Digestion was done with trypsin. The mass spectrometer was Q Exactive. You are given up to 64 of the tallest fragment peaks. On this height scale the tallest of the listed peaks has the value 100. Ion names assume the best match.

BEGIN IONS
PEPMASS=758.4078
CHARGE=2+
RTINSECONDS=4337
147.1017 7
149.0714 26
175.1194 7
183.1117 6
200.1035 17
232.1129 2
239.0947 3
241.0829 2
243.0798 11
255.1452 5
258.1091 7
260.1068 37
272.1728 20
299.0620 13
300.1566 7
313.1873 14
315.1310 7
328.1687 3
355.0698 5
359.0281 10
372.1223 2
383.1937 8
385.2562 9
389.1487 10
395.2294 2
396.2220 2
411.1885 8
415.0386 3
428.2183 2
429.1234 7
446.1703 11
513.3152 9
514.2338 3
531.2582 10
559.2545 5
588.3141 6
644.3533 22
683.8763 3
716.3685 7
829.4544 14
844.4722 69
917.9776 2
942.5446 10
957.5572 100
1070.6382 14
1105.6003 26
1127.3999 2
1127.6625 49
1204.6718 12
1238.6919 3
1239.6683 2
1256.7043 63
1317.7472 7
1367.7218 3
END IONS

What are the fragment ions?
175.1194,y1 +R
272.1728,y2 +P
385.2562,y3 +L
513.3152,y4 +Q
644.3533,y5 +M
844.4722,y7 +SL
957.5572,y8 +L
1070.6382,y9 +I
1127.6625,y10 +G
1256.7043,y11 +E
260.1068,b2 +MQ
389.1487,b3 +E
446.1703,b4 +G
559.2545,b5 +I
255.1452,y2-NH3
1238.6919,y11-H2O
1239.6683,y11-NH3
683.8763,y12-H2O++
243.0798,b2-NH3
372.1223,b3-NH3
232.1129,a2
531.2582,a5
258.1091,int(QE)
300.1566,int(EGI)
315.1310,int(QEG)

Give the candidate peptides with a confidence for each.
MQEGILSLMQLPR - confident
Probably mixed in: AQLVYLLQALNDR, 2+, precursor 758.93. Ions: b2 200.1035, b3 313.1873, y5 588.3141, y6 716.3685, y7 829.4544, y9 1105.6003, y10 1204.6718, y11 1317.7472